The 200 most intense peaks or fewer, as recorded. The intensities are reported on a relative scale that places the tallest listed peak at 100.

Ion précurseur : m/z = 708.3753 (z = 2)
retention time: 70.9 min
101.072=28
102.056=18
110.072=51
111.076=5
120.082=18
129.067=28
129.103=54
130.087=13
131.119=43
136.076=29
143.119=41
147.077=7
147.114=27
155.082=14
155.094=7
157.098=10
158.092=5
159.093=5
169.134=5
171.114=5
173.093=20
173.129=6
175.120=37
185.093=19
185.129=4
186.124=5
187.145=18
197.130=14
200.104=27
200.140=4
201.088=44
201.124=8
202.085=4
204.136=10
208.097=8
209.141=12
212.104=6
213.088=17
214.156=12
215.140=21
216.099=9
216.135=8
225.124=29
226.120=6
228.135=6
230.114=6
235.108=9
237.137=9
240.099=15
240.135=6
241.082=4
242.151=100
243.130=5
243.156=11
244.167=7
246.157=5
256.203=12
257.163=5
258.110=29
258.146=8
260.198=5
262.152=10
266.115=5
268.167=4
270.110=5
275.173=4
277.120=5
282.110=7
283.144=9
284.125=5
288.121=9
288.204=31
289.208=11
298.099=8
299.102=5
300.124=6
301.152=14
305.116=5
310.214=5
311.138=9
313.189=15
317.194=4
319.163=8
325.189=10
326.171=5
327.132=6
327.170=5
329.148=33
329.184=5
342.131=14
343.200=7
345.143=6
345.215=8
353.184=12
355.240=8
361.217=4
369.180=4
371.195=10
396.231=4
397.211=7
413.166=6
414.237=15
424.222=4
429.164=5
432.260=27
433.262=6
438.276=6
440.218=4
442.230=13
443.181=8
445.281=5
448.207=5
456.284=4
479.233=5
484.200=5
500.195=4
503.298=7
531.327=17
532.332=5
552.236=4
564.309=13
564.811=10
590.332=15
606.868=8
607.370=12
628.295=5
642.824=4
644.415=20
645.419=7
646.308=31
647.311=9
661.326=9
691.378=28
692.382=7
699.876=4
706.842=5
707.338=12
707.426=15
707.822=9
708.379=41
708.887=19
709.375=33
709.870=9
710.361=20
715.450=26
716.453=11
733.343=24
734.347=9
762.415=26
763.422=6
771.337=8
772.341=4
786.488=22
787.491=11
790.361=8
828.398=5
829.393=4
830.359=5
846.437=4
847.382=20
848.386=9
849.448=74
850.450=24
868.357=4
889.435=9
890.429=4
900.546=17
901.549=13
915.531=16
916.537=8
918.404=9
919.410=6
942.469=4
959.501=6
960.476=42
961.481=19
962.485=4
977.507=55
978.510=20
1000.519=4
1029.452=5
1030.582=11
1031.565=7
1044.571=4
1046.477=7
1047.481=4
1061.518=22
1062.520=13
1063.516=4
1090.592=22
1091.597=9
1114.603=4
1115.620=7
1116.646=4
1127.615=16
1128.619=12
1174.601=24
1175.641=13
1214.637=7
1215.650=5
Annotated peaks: 147.114 [y1], 204.136 [y2], 319.163 [y3], 448.207 [y4], 646.308 [y6], 733.343 [y7], 847.382 [y8], 960.476 [y9], 1061.518 [y10], 1174.601 [y11], 242.151 [b2], 355.240 [b3], 456.284 [b4], 129.103 [y1-H2O], 130.087 [y1-NH3], 186.124 [y2-H2O], 301.152 [y3-H2O], 628.295 [y6-H2O], 830.359 [y8-NH3], 642.824 [y12-H2O 2+], 225.124 [b2-NH3], 438.276 [b4-H2O], 214.156 [a2], 708.379 [parent 2+], 325.189 [internal QLT-H2O], 329.184 [internal TLN], 343.200 [internal QLT], 443.181 [internal PTED], 101.072 [immonium Q], 102.056 [immonium E], 243.156 [b2 isotope], 647.311 [y6 isotope], 708.887 [parent 2+ isotope], 734.347 [y7 isotope], 848.386 [y8 isotope], 961.481 [y9 isotope], 962.485 [y9 2nd isotope], 1062.520 [y10 isotope], 1063.516 [y10 2nd isotope]
Candidate sequences: {"IQLTLNSPTEDGK": "very strong"}
Modified residues: none
Error: +4.0 ppm
Share of listed intensity explained: 27%
Backbone bonds with an ion: 10 of 12
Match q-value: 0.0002
Organism: Candida albicans
Observed mass: 1414.736 Da
Order not fixed by the main ion series: I1-Q2, P8-T9

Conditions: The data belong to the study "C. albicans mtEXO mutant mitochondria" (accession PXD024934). The sample was obtained from Candida albicans. Conditions of this sample: material: isolated mitochondria; extract: FASP trypsin digest. Proteins were cut into peptides with trypsin. MS/MS on LTQ Orbitrap Elite, fragmentation by HCD.